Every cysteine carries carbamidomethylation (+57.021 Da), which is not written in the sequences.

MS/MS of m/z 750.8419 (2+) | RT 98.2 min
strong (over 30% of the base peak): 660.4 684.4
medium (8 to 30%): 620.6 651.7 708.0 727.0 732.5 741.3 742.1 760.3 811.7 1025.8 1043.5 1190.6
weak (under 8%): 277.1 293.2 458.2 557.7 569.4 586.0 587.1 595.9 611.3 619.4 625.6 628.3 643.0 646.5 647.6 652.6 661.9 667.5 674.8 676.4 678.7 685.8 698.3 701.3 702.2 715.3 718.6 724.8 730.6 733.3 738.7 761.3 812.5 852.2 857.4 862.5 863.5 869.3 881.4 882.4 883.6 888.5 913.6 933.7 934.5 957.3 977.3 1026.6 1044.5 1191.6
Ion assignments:
- y3, 458.2
- y6, 741.3
- y7, 888.5
- b6, 760.3
- b7, 857.4
- b9, 1043.5
- b10, 1190.6
- b11++, 660.4
- y2-H2O, 293.2
- y11-H2O++, 684.4
- b6 M+1, 761.3
- b9 M+1, 1044.5
- b10 M+1, 1191.6
Best match: DLNRNFPDAFEY (confidence 0.99)
Elemental formula: C68H93N17O22; Calculated monoisotopic mass: 1499.6681 Da; Error: +0.8 ppm; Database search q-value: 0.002; Taxon: Homo sapiens; Measured neutral mass: 1499.669 Da; Order not fixed by the main ion series: D1-N5, D8-A9

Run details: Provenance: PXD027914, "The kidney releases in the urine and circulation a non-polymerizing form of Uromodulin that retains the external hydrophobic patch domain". The sample was prepared from Homo sapiens. Immunoprecipitation with anti-THP+EHP antibody; urea denaturation, TCEP reduction, chloroacetamide alkylation, PNGase F deglycosylation, trypsin/LysC or chymotrypsin digestion, C18 cleanup; Orbitrap Fusion Lumos (CID or EThcD) or Exploris 480 with FAIMS. The sample: method: Orbitrap Fusion Lumos, chymotrypsin digest, CID. Digestion enzyme: chymotrypsin. How were the ions fragmented? By CID. The fragment scans are low resolution (about ±0.5 m/z).